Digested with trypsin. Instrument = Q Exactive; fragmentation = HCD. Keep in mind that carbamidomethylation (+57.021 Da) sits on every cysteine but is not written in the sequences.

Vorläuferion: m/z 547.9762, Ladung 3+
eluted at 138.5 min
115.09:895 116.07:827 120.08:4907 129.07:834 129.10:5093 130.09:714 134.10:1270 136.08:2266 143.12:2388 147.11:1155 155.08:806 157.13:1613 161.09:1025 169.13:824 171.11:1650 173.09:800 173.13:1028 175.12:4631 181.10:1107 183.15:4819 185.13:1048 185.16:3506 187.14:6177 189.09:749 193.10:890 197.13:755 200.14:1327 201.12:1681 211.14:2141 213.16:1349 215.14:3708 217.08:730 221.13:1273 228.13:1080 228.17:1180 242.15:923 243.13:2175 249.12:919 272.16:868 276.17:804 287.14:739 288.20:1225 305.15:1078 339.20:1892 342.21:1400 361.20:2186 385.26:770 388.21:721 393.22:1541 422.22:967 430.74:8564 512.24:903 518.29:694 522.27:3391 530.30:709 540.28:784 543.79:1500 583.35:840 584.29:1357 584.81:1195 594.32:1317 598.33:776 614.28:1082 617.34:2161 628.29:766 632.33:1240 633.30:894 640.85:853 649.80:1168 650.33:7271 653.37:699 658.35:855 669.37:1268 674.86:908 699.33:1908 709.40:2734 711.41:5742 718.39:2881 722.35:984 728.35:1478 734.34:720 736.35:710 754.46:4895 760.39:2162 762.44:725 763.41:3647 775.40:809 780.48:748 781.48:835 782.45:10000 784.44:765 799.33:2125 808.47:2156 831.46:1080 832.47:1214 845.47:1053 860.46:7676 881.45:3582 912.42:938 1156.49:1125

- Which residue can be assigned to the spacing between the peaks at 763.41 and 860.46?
  Gap: 97.05 | Match: proline (P) | Residue mass: 97.05

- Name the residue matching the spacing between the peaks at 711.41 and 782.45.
  Difference 71.04, in line with alanine (A) (residue mass 71.04).

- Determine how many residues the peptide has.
  Length: 15 residues.

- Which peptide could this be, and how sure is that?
  LREAIAGAPLQEAFR
How sure: 0.98

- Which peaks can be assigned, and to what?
  y1 175.12, y3 393.22, y4 522.27, y5 650.33, y6 763.41, y7 860.46, y7(2+) 430.74, b5 583.35, b7 711.41, b8 782.45, y5-NH3 633.30, y7-NH3(2+) 422.22, a8 754.46, int(IAG) 242.15, int(PLQ) 339.20, imm. F 120.08
Another precursor seems to contribute: TLGLVDELGDEDHAR [z=3] - b2 215.14, b3 272.16, y7 799.33, y8 912.42, y10 1156.49